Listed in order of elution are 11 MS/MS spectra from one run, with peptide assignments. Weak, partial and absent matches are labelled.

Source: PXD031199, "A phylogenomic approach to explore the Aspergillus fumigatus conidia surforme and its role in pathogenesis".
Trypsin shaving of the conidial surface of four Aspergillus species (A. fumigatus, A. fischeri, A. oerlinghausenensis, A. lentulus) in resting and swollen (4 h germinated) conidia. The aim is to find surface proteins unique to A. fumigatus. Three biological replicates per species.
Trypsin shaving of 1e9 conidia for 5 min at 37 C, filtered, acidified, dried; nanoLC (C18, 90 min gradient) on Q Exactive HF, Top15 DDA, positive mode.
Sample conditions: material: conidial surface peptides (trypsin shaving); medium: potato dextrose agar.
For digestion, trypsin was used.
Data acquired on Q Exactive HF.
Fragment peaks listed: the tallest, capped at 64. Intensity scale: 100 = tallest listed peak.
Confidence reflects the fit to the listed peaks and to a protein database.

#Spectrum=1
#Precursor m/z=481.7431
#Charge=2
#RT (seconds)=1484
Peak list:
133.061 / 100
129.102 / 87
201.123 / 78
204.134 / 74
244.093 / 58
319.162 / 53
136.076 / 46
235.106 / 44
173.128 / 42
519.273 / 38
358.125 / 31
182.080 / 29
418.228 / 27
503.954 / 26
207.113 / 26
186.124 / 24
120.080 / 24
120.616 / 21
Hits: {"DQSLTVDGK": "near certain"}
PTMs: none
Elemental formula: C39H67N11O17
Monoisotopic mass: 961.4716 Da
Precursor error: +0.0 ppm
Fragment annotation:
129.102: y(1)-18
186.124: y(2)-18
204.134: y(2)
244.093: b(2)
319.162: y(3)
418.228: y(4)
519.273: y(5)

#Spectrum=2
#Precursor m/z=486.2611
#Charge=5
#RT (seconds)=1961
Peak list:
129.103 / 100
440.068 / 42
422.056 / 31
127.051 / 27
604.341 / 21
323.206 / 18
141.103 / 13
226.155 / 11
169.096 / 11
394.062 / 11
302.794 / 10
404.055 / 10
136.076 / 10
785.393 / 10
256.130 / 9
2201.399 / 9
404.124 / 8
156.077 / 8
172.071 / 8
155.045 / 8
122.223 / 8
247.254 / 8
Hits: {"KPAIKNSGVN[Deamidated]GEVSAEAELKQEK": "toss-up", "KPAIKN[Deamidated]SGVNGEVSAEAELKQEK": "long shot"}
Fragment annotation, taking the likeliest candidate:
129.103: y(1)-18
226.155: b(2)
323.206: y(5)^2

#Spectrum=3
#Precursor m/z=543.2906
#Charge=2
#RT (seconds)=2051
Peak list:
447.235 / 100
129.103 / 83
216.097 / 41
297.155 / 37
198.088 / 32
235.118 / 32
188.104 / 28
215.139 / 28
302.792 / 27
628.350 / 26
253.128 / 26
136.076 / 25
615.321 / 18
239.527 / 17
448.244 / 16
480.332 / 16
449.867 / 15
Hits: {"NTVVGPAPPHP": "very likely"}
PTMs: none
Elemental formula: C49H76N14O14
Monoisotopic mass: 1084.5665 Da
Precursor error: +0.1 ppm
Fragment annotation:
188.104: a(2)
198.088: b(2)-18
216.097: b(2)
235.118: y(2)-18
253.128: y(2)
297.155: b(3)-18
447.235: y(4)
615.321: y(6)

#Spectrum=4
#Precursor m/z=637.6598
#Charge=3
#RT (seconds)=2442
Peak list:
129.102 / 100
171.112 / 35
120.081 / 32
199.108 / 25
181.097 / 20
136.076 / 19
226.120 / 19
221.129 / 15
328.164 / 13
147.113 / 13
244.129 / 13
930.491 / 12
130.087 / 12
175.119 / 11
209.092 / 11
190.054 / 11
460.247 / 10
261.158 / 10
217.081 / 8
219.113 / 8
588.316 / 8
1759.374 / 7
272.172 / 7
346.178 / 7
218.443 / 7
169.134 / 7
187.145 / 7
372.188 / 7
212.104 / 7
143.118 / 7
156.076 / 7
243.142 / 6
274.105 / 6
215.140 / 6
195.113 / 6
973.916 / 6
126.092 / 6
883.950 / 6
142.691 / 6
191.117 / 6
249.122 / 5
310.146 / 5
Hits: {"PTFASADKYTLQQAQNK": "near certain"}
PTMs: none
Elemental formula: C84H131N23O28
Monoisotopic mass: 1909.9534 Da
Precursor error: +2.2 ppm
Fragment annotation:
120.081: immonium F
129.102: y(1)-18
130.087: y(1)-17
136.076: immonium Y
147.113: y(1)
171.112: a(2)
181.097: b(2)-18
187.145: TL-28 internal
191.117: FA-28 internal
195.113: y(3)^2
199.108: b(2)
215.140: TL internal
219.113: FA internal
244.129: y(2)-17
261.158: y(2)
274.105: SAD internal
328.164: b(3)-18
346.178: b(3)
372.188: y(3)-17
460.247: y(4)
588.316: y(5)
930.491: y(8)

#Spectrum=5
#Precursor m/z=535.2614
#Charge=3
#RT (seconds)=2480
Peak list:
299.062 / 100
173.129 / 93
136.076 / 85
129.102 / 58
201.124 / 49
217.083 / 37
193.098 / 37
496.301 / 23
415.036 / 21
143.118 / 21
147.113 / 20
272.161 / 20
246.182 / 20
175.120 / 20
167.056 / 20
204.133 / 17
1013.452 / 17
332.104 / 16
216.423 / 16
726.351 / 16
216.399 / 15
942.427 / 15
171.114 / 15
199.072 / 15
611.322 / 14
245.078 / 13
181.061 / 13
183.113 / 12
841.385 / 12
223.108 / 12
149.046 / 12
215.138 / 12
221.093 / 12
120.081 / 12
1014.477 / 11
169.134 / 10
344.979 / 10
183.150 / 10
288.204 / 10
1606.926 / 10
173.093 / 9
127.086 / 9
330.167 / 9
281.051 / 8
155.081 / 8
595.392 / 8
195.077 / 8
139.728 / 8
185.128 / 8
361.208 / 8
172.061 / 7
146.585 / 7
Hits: {"SLAVGYATDDDAHIR": "near certain"}
PTMs: none
Elemental formula: C68H106N20O25
Monoisotopic mass: 1602.7638 Da
Precursor error: -0.9 ppm
Fragment annotation:
136.076: immonium Y
173.129: a(2)
175.120: y(1)
183.113: b(2)-18
201.124: b(2)
272.161: b(3)
288.204: y(2)
496.301: y(4)
611.322: y(5)
726.351: y(6)
841.385: y(7)
942.427: y(8)
1013.452: y(9)

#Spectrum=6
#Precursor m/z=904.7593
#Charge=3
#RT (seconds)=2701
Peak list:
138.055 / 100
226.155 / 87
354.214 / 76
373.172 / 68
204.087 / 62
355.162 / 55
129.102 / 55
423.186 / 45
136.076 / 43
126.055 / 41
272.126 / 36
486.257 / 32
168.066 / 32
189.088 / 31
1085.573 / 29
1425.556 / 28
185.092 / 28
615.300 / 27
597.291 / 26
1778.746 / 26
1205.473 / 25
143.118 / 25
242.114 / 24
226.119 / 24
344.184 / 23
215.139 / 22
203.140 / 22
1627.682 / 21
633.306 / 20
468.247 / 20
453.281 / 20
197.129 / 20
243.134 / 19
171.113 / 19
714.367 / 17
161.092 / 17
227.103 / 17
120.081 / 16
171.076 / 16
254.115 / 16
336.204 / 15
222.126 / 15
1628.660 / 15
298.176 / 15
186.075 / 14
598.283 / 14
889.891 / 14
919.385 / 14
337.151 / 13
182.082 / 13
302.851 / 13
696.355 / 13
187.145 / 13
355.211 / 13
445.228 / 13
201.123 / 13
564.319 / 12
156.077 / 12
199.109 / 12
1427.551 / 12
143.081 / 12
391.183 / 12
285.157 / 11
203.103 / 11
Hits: {"STTTIEVPKQPPEEEEAHGGGDYGLA": "toss-up"}
Fragment annotation:
136.076: immonium Y
161.092: a(2)
171.076: b(2)-18
189.088: b(2)
203.140: y(2)
272.126: b(3)-18
344.184: TIE internal
354.214: PKQ internal
373.172: b(4)-18
391.183: b(4)
445.228: TTIE internal
453.281: VPKQ internal
486.257: b(5)-18
615.300: b(6)-18
633.306: b(6)
696.355: b(13)-17^2
714.367: b(7)-18
1085.573: b(10)
1627.682: y(16)

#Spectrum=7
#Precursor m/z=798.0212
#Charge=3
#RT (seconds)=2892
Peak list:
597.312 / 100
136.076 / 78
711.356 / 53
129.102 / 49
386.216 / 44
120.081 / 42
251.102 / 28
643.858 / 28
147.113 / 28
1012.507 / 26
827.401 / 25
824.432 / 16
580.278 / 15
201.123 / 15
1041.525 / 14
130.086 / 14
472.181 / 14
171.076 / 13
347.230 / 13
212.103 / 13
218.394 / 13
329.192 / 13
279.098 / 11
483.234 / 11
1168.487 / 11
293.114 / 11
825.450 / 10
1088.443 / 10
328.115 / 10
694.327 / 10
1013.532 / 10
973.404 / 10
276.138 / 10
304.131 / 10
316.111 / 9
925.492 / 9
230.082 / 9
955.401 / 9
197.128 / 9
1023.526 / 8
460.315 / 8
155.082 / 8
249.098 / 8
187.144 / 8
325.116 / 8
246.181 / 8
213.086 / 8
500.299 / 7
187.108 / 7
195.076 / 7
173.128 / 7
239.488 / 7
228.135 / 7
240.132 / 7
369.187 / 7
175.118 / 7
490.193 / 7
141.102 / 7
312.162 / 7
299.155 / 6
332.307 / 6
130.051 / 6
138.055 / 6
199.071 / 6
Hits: {"QSGSFYM[Oxidation]GVDYESTLNPNGPGR": "very likely"}
PTMs: oxidation on M7
Elemental formula: C102H150N28O37S
Monoisotopic mass: 2391.0437 Da
Precursor error: -0.8 ppm
Fragment annotation:
120.081: immonium F
136.076: immonium Y
155.082: GP internal
175.118: y(1)
199.071: b(2)-17
212.103: NP internal
228.135: LN internal
251.102: DY-28 internal
279.098: DY internal
293.114: YE internal
299.155: y(6)^2
304.131: M[Oxidation]GV internal
312.162: y(3)-17
329.192: y(3)
369.187: y(4)-17
386.216: y(4)
483.234: y(5)-17
490.193: b(5)-17
580.278: y(6)-17
597.312: y(6)
694.327: y(7)-17
711.356: y(7)
824.432: y(8)
925.492: y(9)
955.401: b(9)-18
973.404: b(9)
1012.507: y(10)
1088.443: b(10)

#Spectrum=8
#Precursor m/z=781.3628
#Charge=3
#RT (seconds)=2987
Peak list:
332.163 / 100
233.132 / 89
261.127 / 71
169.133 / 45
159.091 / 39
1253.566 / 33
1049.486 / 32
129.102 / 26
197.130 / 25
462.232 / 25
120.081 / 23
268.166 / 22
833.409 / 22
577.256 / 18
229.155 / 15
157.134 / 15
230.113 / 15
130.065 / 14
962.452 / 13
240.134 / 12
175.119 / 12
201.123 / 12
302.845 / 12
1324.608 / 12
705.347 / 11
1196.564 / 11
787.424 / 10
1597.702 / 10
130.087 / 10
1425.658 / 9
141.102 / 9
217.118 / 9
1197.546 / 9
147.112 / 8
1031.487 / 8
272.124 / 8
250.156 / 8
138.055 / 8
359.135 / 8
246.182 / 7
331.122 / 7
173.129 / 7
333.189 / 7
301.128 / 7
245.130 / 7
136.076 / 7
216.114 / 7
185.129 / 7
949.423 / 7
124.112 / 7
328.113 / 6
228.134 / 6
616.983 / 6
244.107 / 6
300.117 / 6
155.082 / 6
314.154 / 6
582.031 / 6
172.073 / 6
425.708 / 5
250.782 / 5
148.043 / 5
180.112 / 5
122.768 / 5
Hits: {"M[Oxidation]IAIGGWGDTAGFSEGAKDEASR": "near certain"}
PTMs: oxidation on M1
Elemental formula: C99H152N28O36S
Monoisotopic mass: 2341.0645 Da
Precursor error: +0.9 ppm
Fragment annotation:
120.081: immonium F
157.134: IA-28 internal
159.091: immonium W
175.119: y(1)
185.129: IA internal
197.130: b(2)-64
216.114: GW-28 internal
228.134: IGG internal
230.113: TAG internal
233.132: a(2)
244.107: GW internal
261.127: b(2)
268.166: b(3)-64
301.128: GGW internal
314.154: b(3)-18
332.163: b(3)
333.189: y(3)
359.135: WGD internal
462.232: y(4)
577.256: y(5)
705.347: y(6)
833.409: y(8)
949.423: y(19)^2
962.452: y(9)
1031.487: y(10)-18
1049.486: y(10)
1196.564: y(11)
1253.566: y(12)
1324.608: y(13)
1425.658: y(14)
1597.702: y(16)

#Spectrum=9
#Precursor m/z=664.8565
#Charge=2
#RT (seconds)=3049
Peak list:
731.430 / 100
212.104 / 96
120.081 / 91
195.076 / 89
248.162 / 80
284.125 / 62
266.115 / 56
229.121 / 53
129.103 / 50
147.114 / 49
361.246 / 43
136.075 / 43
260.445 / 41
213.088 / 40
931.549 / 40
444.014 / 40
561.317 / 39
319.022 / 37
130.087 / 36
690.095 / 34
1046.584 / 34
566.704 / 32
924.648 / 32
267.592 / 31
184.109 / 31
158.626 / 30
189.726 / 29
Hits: {"NPADSLGLAELTK": "near certain"}
PTMs: none
Elemental formula: C57H97N15O21
Monoisotopic mass: 1327.6983 Da
Precursor error: +0.1 ppm
Fragment annotation:
129.103: y(1)-18
130.087: y(1)-17
147.114: y(1)
184.109: a(2)
195.076: b(2)-17
212.104: b(2)
248.162: y(2)
266.115: b(3)-17
284.125: PAD internal
361.246: y(3)
731.430: y(7)
931.549: y(9)
1046.584: y(10)

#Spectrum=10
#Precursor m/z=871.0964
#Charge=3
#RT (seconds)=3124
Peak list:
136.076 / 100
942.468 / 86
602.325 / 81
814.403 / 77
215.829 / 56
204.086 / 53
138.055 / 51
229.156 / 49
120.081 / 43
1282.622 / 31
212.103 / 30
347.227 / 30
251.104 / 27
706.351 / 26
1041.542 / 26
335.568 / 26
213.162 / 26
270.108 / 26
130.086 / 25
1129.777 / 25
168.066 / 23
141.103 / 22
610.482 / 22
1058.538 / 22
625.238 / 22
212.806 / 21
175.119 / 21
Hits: {"YSQASAPHSLAEAVSAVAGPDGELQR": "toss-up"}
Fragment annotation:
136.076: immonium Y
175.119: y(1)
251.104: b(2)
270.108: GPD internal
602.325: y(5)
814.403: y(7)
942.468: y(9)
1041.542: y(10)

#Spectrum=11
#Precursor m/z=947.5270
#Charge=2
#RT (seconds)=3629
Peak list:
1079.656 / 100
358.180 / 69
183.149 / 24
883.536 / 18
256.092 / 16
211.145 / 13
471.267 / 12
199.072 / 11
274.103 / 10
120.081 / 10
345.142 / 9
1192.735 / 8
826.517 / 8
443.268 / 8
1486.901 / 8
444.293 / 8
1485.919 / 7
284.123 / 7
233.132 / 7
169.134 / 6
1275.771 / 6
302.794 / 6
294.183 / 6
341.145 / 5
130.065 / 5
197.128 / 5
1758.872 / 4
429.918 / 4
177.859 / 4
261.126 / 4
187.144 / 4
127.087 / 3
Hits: {"DTGAPIM[Oxidation]IPVGPATLGRIV": "very likely"}
PTMs: oxidation on M7
Elemental formula: C84H144N22O25S
Monoisotopic mass: 1893.0394 Da
Precursor error: +0.0 ppm
Protein: ATP synthase subunit beta (ALT_6873, A0AAN4PNT8)
Protein positions: 116-134
Fragment annotation:
169.134: PV-28 internal
183.149: PI-28 internal
197.128: PV internal
199.072: b(2)-18
211.145: PI internal
233.132: IM[Oxidation]-28 internal
256.092: b(3)-18
261.126: IM[Oxidation] internal
274.103: b(3)
345.142: b(4)
358.180: PIM[Oxidation] internal
444.293: y(4)
471.267: PIM[Oxidation]I internal
826.517: y(8)
883.536: y(9)
1079.656: y(11)
1192.735: y(12)
1275.771: y(13)-64
1485.919: y(15)-64